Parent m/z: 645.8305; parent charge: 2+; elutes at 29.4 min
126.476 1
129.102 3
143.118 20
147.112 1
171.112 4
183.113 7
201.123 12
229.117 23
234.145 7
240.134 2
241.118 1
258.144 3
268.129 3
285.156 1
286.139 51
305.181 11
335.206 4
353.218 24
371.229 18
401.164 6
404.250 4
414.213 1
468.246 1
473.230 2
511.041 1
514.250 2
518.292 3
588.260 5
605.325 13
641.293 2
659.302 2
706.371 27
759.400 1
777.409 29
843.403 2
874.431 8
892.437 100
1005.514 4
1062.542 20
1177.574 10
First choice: LDGIDATSNVASK
Confidence: almost certain
Modified residues: none
Chemical formula: C53H91N15O22
Error: +0.1 ppm
Share of listed intensity explained: 83%
Taxon: Sordaria macrospora
Cleavage: one end was not made by the enzyme
Residues the ladder does not order: none
Explained peaks: 129.102 [y1-H2O], 143.118 [internal GI-CO], 147.112 [y1], 171.112 [internal GI], 201.123 [a2], 229.117 [b2], 234.145 [y2], 258.144 [a3], 268.129 [b3-H2O], 285.156 [internal NVA], 286.139 [b3], 305.181 [y3], 401.164 [internal DGID], 404.250 [y4], 514.250 [b5], 518.292 [y5], 605.325 [y6], 706.371 [y7], 759.400 [y8-H2O], 777.409 [y8], 874.431 [y9-H2O], 892.437 [y9], 1005.514 [y10], 1062.542 [y11], 1177.574 [y12]

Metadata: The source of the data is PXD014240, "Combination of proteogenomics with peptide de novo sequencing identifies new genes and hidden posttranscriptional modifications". The sample was obtained from Sordaria macrospora. Conditions of this sample: strain: R19027 (wild type); genotype: wild type; genome: PRJNA391581; material: mycelium; time: 7 days; medium: BMM liquid medium; method: trypsin digestion, pH 8. Enzymatic digestion was performed using trypsin.